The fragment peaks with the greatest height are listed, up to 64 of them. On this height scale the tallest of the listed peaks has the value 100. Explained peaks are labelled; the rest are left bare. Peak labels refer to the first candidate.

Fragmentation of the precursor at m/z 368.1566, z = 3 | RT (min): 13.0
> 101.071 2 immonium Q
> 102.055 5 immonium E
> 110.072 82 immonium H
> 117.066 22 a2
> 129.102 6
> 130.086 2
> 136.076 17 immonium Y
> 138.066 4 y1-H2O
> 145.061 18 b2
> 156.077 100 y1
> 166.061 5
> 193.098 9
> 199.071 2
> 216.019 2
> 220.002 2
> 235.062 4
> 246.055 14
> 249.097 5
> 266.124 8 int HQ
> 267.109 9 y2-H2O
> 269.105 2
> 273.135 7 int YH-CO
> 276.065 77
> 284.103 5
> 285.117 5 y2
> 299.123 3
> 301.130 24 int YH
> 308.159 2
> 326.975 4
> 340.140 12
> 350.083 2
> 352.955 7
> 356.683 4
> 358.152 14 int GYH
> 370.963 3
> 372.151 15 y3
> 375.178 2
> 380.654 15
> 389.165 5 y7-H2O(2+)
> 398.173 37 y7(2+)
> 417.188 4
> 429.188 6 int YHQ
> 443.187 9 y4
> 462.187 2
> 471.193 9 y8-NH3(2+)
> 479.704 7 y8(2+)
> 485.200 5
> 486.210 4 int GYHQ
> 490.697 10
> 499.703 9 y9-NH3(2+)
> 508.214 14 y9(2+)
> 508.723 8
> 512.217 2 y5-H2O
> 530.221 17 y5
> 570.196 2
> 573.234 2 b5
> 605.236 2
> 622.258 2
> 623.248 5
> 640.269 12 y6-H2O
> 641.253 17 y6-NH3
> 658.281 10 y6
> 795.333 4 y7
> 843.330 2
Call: SGYHQSASEH 0.99
Precursor error: +0.4 ppm
Intensity explained: 68%
Bonds covered: 9 of 9
Source protein: S-formylglutathione hydrolase (ESD, P10768)
Residues: 65-74
Neutral mass: 1101.448 Da
Residues whose order the peaks leave open: none

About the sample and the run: Species sampled: Homo sapiens. The sample: material: colorectal tissue, microdissected cells (FFPE); clinical group: adenoma. Acquired with HCD fragmentation.